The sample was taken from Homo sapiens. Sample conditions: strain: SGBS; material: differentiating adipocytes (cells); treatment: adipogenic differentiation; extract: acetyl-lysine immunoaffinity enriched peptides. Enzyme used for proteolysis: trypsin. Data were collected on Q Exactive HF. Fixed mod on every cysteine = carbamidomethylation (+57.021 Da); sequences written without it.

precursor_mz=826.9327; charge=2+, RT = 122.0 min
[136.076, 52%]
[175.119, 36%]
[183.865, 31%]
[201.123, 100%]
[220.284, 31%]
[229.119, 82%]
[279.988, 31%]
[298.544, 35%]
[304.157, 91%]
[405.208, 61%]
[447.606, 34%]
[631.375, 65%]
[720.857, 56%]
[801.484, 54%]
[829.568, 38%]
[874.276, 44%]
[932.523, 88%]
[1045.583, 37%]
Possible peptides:
1) DLTDYLMK[Acetyl]ILTER [high]
Mods: acetylation on K8 | Elemental formula: C73H121N17O24S | Calculated monoisotopic mass: 1651.8491 Da | Measured neutral mass: 1651.851 Da
Fragment annotation:
[136.076, 52%] imm Y
[175.119, 36%] y1
[183.865, 31%] ?
[201.123, 100%] a2
[220.284, 31%] ?
[229.119, 82%] b2
[279.988, 31%] ?
[298.544, 35%] ?
[304.157, 91%] y2
[405.208, 61%] y3
[447.606, 34%] ?
[631.375, 65%] y5
[720.857, 56%] ?
[801.484, 54%] y6
[829.568, 38%] ?
[874.276, 44%] ?
[932.523, 88%] y7
[1045.583, 37%] ?